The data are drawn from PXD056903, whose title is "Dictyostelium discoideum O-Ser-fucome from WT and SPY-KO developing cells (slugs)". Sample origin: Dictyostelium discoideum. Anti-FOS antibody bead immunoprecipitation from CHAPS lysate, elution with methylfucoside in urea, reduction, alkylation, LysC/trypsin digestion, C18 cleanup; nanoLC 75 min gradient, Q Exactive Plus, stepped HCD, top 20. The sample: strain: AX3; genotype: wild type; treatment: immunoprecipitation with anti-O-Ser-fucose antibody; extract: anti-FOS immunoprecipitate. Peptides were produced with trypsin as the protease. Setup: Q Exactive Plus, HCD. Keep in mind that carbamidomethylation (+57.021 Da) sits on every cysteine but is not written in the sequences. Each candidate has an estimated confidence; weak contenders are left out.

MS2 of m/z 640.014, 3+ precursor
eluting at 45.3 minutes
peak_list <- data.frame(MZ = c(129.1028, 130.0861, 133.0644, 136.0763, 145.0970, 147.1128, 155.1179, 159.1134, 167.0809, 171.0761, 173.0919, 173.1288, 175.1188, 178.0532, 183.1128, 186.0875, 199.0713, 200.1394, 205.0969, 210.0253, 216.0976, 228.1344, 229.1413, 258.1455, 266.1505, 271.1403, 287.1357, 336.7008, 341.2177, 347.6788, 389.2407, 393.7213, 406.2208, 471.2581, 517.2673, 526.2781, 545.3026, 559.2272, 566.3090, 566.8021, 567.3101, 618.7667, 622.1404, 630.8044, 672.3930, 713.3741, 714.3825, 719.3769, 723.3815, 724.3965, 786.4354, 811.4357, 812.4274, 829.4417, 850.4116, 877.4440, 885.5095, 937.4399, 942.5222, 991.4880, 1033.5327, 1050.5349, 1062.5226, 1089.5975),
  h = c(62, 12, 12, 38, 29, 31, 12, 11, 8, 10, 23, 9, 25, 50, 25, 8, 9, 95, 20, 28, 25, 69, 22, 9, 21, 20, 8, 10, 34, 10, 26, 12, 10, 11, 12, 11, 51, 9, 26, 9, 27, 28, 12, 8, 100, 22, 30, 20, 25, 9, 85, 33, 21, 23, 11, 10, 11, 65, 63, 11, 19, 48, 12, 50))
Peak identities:
  147.1128 y1
  389.2407 y3
  672.3930 y6
  336.7008 y6²⁺
  786.4354 y7
  393.7213 y7²⁺
  885.5095 y8
  942.5222 y9
  1089.5975 y10
  545.3026 y10²⁺
  724.3965 y14²⁺
  173.0919 b2
  471.2581 b5
  829.4417 b9
  1033.5327 b11
  129.1028 y1-H2O
  130.0861 y1-NH3
  258.1455 y2-H2O
  811.4357 b9-H2O
  145.0970 a2
  271.1403 internal GVN
Candidate peptides:
1. TALNAASTVFGVNPSVLEK	very strong, 99%
Mods: none
Molecular formula: C85H140N22O28
Monoisotopic mass: 1917.0207 Da
Backbone bonds with an ion: 9 of 18
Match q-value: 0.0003
Species: Dictyostelium discoideum
Precursor neutral mass: 1917.020 Da
Order not fixed by the main ion series: T1-A2, L3-A5, A6-V9, P14-V16, L17-E18